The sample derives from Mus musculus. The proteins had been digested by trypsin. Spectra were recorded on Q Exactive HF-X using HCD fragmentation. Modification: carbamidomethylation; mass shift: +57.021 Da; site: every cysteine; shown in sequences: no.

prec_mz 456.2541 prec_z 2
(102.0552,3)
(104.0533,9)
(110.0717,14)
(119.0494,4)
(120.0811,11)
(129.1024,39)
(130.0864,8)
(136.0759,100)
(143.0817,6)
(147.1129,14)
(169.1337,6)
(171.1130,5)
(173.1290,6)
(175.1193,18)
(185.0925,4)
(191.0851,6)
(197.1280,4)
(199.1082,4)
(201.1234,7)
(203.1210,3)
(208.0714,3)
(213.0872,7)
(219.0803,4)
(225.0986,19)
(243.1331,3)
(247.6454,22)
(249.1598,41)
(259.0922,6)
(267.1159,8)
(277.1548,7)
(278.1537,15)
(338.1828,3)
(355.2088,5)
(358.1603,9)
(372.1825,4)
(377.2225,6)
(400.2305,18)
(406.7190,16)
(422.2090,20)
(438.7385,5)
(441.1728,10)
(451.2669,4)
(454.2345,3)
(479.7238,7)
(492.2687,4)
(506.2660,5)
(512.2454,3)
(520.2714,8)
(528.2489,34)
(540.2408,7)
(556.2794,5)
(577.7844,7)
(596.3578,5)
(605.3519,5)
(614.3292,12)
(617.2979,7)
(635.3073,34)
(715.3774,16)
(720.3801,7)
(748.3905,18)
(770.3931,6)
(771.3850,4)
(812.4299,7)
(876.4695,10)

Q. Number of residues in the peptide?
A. It contains 7 residues.

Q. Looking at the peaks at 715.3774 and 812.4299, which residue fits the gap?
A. Gap: 97.0525 | Match: proline (P) | Residue mass: 97.0528

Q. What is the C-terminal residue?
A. Residue: arginine (R).

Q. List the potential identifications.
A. VPTYLYR
Reliability: very strong, 99%

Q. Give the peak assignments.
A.
175.12 y1
338.18 y2
451.27 y3
614.33 y4
715.38 y5
812.43 y6
406.72 y6(2+)
197.13 b2
169.13 a2
136.08 imm Y
Likely also present: YLEEVMK (2+), giving y1 147.11, b2 277.15, y2 278.15, y3 377.22, y4 506.27, y5 635.31, y6 748.39